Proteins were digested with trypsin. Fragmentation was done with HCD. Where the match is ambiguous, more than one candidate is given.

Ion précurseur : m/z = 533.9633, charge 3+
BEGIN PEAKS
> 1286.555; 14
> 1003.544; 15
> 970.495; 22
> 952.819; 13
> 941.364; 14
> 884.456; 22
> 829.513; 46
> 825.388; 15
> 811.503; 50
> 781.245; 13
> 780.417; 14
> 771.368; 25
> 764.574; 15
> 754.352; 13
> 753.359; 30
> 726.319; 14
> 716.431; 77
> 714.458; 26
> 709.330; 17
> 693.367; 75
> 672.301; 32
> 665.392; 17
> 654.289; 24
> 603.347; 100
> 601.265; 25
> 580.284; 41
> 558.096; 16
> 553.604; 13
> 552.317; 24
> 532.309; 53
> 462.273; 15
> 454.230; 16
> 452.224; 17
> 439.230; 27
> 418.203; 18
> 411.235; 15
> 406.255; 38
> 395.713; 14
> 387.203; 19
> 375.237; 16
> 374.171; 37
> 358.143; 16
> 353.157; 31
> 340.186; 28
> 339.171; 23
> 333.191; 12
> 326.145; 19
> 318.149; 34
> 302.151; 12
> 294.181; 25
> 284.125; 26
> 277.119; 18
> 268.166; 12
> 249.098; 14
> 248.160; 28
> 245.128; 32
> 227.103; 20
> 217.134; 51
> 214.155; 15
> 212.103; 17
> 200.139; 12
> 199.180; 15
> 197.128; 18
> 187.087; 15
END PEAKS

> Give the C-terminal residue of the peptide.
K = lysine.

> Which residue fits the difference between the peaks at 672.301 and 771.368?
The spacing of 99.067 matches valine (V), whose residue mass is 99.068.

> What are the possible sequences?
MPEINSVIIAGNLTK 99%

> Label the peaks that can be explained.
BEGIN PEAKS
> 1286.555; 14 [?]
> 1003.544; 15 [?]
> 970.495; 22 [?]
> 952.819; 13 [?]
> 941.364; 14 [?]
> 884.456; 22 [b8]
> 829.513; 46 [y8]
> 825.388; 15 [?]
> 811.503; 50 [y8-H2O]
> 781.245; 13 [?]
> 780.417; 14 [?]
> 771.368; 25 [b7]
> 764.574; 15 [?]
> 754.352; 13 [b7-NH3]
> 753.359; 30 [b7-H2O]
> 726.319; 14 [?]
> 716.431; 77 [y7]
> 714.458; 26 [?]
> 709.330; 17 [?]
> 693.367; 75 [?]
> 672.301; 32 [b6]
> 665.392; 17 [?]
> 654.289; 24 [b6-H2O]
> 603.347; 100 [y6]
> 601.265; 25 [?]
> 580.284; 41 [?]
> 558.096; 16 [?]
> 553.604; 13 [?]
> 552.317; 24 [?]
> 532.309; 53 [y5]
> 462.273; 15 [?]
> 454.230; 16 [int(PEIN)]
> 452.224; 17 [?]
> 439.230; 27 [?]
> 418.203; 18 [?]
> 411.235; 15 [?]
> 406.255; 38 [y8-H2O 2+]
> 395.713; 14 [?]
> 387.203; 19 [?]
> 375.237; 16 [?]
> 374.171; 37 [?]
> 358.143; 16 [b3]
> 353.157; 31 [?]
> 340.186; 28 [int(PEI)]
> 339.171; 23 [?]
> 333.191; 12 [?]
> 326.145; 19 [?]
> 318.149; 34 [?]
> 302.151; 12 [?]
> 294.181; 25 [?]
> 284.125; 26 [?]
> 277.119; 18 [?]
> 268.166; 12 [?]
> 249.098; 14 [?]
> 248.160; 28 [y2]
> 245.128; 32 [?]
> 227.103; 20 [?]
> 217.134; 51 [?]
> 214.155; 15 [?]
> 212.103; 17 [?]
> 200.139; 12 [?]
> 199.180; 15 [?]
> 197.128; 18 [?]
> 187.087; 15 [?]
END PEAKS

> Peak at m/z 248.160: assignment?
m/z 248.160 = y2; the last 2 residues (TK), charge 1+.

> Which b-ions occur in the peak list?
b3, b6, b7 and b8.

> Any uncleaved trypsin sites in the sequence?
The peptide contains none.

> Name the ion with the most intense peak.
m/z 603.347 is due to y6, that is, the last 6 residues (AGNLTK), charge 1+.